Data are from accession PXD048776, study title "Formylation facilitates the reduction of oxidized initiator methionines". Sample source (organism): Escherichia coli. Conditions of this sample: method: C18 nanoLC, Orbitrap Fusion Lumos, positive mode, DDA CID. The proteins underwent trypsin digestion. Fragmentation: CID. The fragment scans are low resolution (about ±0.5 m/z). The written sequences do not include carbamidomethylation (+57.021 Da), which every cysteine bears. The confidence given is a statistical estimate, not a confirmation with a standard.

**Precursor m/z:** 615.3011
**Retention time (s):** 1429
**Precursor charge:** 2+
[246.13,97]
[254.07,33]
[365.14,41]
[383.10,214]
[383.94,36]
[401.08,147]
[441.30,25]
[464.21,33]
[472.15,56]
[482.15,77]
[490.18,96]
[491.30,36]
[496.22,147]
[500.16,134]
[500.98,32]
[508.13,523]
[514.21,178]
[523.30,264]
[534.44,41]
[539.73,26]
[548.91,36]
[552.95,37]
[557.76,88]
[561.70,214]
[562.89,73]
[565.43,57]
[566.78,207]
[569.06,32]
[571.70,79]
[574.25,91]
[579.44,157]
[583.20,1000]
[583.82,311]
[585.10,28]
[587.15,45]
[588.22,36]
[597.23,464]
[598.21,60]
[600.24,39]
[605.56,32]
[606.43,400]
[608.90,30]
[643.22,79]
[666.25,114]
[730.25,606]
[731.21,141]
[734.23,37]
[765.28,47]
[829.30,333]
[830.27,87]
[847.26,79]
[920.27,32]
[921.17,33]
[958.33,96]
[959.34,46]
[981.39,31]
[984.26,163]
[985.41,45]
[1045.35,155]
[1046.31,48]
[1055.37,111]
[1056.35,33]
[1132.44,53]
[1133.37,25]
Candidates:
* PSSEVSM[+15.9949]IHAR, firm, 99%
Chemical formula: C50H84N16O18S | Calculated monoisotopic mass: 1228.5870 Da | Precursor mass error: +0.5 ppm | Cleavages seen: 10 of 10 | Organism: Escherichia coli | Neutral mass: 1228.588 Da | Order taken from the database: none
Fragment annotation: 730.25 y6, 606.43 precursor-18^2+, 829.30 y7, 523.30 y9^2+, 383.10 y3, 566.78 y10^2+, 514.21 y9-18^2+, 984.26 b9, 1045.35 y9, 401.08 b4, 496.22 y4, 731.21 y6 iso1, 500.16 b5, 1055.37 b10, 246.13 y2, 958.33 y8, 557.76 y10-18^2+, 830.27 y7 iso1, 643.22 y5, 847.26 b8, 482.15 b5-18, 472.15 a5, 1132.44 y10, 1046.31 y9 iso1, 959.34 y8 iso1, 587.15 b6, 985.41 b9 iso1, 365.14 y3-18, 734.23 b7, 383.94 y3 iso1, 1056.35 b10 iso1, 254.07 b3-18, 569.06 b6-18, 500.98 b5 iso1, 1133.37 y10 iso1